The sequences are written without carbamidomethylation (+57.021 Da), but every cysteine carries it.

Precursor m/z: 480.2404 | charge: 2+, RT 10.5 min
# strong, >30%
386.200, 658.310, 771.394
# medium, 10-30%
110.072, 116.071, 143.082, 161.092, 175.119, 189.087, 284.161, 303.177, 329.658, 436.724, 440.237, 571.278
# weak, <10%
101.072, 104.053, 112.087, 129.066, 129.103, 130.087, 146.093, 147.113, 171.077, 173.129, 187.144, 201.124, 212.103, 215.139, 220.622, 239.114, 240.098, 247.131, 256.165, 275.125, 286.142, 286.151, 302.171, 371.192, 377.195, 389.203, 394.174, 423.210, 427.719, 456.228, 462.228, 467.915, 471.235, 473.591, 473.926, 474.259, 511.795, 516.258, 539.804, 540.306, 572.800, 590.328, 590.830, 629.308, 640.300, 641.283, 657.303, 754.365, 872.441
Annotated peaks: 175.119: y1+; 303.177: y2+; 440.237: y3+; 571.278: y4+; 286.142: y4++; 658.310: y5+; 329.658: y5++; 771.394: y6+; 386.200: y6++; 872.441: y7+; 436.724: y7++; 189.087: b2+; 302.171: b3+; 389.203: b4+; 657.303: b6+; 286.151: y2-NH3+; 423.210: y3-NH3+; 640.300: y5-H2O+; 641.283: y5-NH3+; 754.365: y6-NH3+; 377.195: y6-H2O++; 427.719: y7-H2O++; 171.077: b2-H2O+; 284.161: b3-H2O+; 371.192: b4-H2O+; 161.092: a2+; 629.308: a6+; 471.235: p-H2O++; 173.129: int. LS-CO; 187.144: int. TL-CO; 201.124: int. LS; 215.139: int. TL; 101.072: immonium Q; 104.053: immonium M; 110.072: immonium H; 112.087: immonium R-NH3
Proposed sequence: STLSMHQR
Estimated confidence: 0.99
Modified residues: none | Elemental formula: C38H66N14O13S | Intensity explained: 82% | Bond coverage: 7 of 7 | Protein match: Zinc finger protein 484 (ZNF484, Q5JVG2) | Position in protein: 565-572 | Measured neutral mass: 958.466 Da

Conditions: The specimen is from Homo sapiens. Conditions of this sample: strain: U2OS; material: cells; method: Q Exactive HF; fraction: F3. The digest was prepared with trypsin. Fragmentation technique: HCD.